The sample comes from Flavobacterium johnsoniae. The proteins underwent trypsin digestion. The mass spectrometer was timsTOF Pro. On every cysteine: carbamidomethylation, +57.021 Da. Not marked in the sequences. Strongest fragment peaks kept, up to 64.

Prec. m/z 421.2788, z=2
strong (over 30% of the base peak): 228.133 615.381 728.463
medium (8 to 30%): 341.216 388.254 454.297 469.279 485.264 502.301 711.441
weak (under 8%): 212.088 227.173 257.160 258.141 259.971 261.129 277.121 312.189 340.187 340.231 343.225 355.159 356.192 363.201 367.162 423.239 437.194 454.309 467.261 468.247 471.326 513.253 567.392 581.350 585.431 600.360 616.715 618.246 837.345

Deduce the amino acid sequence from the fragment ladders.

The precursor, m/z 421.2788 with charge state 2+, has neutral mass 840.543 Da.

The y series is read from the C-terminus and starts from water plus a proton (19.018):
y 388.254: +369.236 = residues left unassigned
y 502.301: +114.047 = N
y 615.381: +113.080 = L/I
y 728.463: +113.082 = L/I
Subtracting the last y ion from MH+: 113.09 = L/I

b series | from N-terminus | start H+ (1.007):
b2 227.173: +226.166 = possibly L/I + L/I
b4 454.297: +227.124 = perhaps A + R, or L/I + N, or Q + V (order unknown)
b5 567.392: +113.095 = L/I
Spacing between the final b ion and MH+ minus water: 256.15 = perhaps K + Q (order unknown)

Together the steps give LLLNL<gap 256.15>, with each open stretch written as its mass. Read L as L or I.

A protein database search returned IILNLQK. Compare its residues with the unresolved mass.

Gap 256.15 -> QK (256.154)
Its calculated mass is 840.543 Da, and the precursor gives 840.543.

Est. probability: 90%
Other contenders: LLNLLQK, 10%
Annotated peaks (top candidate): [(227.173, "b2"), (228.133, "int(LN)"), (257.160, "y2-H2O"), (258.141, "y2-NH3"), (341.216, "int(ILN)"), (356.192, "int(NLQ)"), (388.254, "y3"), (454.297, "b4"), (485.264, "y4-NH3"), (502.301, "y4"), (567.392, "b5"), (615.381, "y5"), (711.441, "y6-NH3"), (728.463, "y6")]